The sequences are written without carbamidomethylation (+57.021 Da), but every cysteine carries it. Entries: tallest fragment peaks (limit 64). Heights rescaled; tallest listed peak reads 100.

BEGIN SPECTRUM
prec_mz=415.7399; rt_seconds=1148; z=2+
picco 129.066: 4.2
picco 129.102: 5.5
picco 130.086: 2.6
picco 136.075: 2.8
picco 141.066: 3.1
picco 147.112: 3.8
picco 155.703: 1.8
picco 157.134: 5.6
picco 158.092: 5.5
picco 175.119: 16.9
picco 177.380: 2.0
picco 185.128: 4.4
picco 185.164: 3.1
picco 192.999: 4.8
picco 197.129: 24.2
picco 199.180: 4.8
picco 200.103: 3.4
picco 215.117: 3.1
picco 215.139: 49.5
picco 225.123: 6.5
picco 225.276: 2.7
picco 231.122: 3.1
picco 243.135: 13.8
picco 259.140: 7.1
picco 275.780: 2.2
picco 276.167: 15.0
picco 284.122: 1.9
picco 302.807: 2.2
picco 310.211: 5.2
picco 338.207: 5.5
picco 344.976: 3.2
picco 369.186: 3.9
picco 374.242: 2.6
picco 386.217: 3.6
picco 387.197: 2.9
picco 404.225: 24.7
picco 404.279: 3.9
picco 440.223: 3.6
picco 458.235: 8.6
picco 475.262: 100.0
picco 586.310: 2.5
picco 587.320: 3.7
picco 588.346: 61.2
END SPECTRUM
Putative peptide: ELIAQTR [very high]
Molecular formula: C35H63N11O12
Mass error: -0.6 ppm
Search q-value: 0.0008
Labelled peaks: 175.119 y1; 276.167 y2; 404.225 y3; 475.262 y4; 588.346 y5; 243.135 b2; 158.092 y1-NH3; 259.140 y2-NH3; 386.217 y3-H2O; 387.197 y3-NH3; 458.235 y4-NH3; 225.123 b2-H2O; 338.207 b3-H2O; 215.139 a2; 157.134 internal IA-CO; 185.128 internal IA; 200.103 internal AQ

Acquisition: Sampled organism(s): Homo sapiens. Tissue lysed in 1% sodium deoxycholate, top-12 serum protein depletion, reduction, alkylation, trypsin in-solution digestion, C18 desalting; nanoLC (Easy-nLC1200, C18) coupled to Q Exactive HF, label-free DDA. Sample details: material: subcutaneous abdominal adipose tissue; clinical group: morbid obesity; time: baseline (at surgery). The proteins had been digested by trypsin. Measured on Q Exactive HF (HCD).